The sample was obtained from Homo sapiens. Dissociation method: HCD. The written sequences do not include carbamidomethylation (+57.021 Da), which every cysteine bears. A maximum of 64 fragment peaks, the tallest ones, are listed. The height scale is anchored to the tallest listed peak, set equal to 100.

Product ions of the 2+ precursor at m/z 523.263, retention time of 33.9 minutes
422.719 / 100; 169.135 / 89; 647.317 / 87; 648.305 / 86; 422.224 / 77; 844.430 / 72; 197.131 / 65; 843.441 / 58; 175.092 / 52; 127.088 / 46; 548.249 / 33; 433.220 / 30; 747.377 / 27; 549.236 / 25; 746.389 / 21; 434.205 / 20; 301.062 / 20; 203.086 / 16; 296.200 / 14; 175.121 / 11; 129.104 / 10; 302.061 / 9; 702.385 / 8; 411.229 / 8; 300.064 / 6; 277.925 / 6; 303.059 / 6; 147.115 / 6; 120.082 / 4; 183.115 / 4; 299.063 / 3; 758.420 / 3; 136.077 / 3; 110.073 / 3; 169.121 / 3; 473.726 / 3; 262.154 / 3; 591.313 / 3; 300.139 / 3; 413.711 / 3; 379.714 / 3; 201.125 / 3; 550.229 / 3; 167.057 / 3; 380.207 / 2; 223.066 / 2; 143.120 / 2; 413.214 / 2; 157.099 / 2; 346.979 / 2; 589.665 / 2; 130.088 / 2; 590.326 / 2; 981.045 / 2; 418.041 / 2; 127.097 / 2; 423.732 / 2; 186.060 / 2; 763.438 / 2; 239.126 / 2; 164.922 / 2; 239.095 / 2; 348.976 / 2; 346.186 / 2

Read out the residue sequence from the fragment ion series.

The precursor ion at m/z 523.263 carries charge 2+, so its neutral mass is 1044.511 Da.

y-ion ladder, read starting at the C-terminus, from H2O plus a proton (19.018):
y1 175.121: +156.103 = R
y3 346.186: +171.065 = possibly G + N
y4 433.220: +87.034 = S
y5 548.249: +115.029 = D
y6 647.317: +99.068 = V
y7 746.389: +99.072 = V
y8 843.441: +97.052 = P
Beyond the last y ion, up to the whole peptide (MH+): 202.08 = possibly A + M, or D + S, or T + T

b ions, from the N-terminus, starting at a proton (1.007):
b2 203.086: +202.079 = possibly A + M, or D + S, or T + T
b3 300.139: +97.053 = P

Putting the steps together: [202.079]PVVDS[171.065]R. This is not a full sequence.

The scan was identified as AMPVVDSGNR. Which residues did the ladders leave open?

AM accounts for the 202.079 gap (calc. 202.078).
GN accounts for the 171.065 gap (calc. 171.064).
Total: 1044.502 Da calculated, 1044.511 Da from the precursor.

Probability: 99%
Ion assignments: 175.092 a2, 175.121 y1, 203.086 b2, 296.200 PVV internal, 300.139 b3, 346.186 y3, 411.229 PVVD internal, 413.214 y8-H2O^2+, 413.711 y8-NH3^2+, 422.224 y8^2+, 433.220 y4, 548.249 y5, 647.317 y6, 746.389 y7, 843.441 y8